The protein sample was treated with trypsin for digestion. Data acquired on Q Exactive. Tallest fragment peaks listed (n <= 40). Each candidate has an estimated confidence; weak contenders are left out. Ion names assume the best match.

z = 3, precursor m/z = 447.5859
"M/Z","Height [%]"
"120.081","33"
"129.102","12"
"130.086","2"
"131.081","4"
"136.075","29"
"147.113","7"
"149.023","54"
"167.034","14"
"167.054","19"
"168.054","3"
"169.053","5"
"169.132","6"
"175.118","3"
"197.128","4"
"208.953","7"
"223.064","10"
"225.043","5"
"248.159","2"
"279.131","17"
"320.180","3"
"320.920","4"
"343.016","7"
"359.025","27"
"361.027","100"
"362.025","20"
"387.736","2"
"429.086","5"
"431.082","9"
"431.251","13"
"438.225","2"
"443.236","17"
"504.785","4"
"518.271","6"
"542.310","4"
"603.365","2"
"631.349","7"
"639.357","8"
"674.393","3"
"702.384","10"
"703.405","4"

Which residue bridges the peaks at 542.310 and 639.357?
They sit 97.047 apart, and that matches proline (P) (residue mass 97.053).

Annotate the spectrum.
  175.118 y1
  443.236 y5
  542.310 y6
  639.357 y7
  320.180 y7²⁺
  518.271 b4
  631.349 b5
  702.384 b6
  674.393 a6
  120.081 imm(F)

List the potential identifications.
DRVFIAPVGGGPR, probability 99%

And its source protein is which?
Uncharacterized protein YodI (yodI, O34654), residues 36 to 48.

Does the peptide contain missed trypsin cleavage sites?
The peptide has 1, after R2.

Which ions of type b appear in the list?
b4, b5 and b6.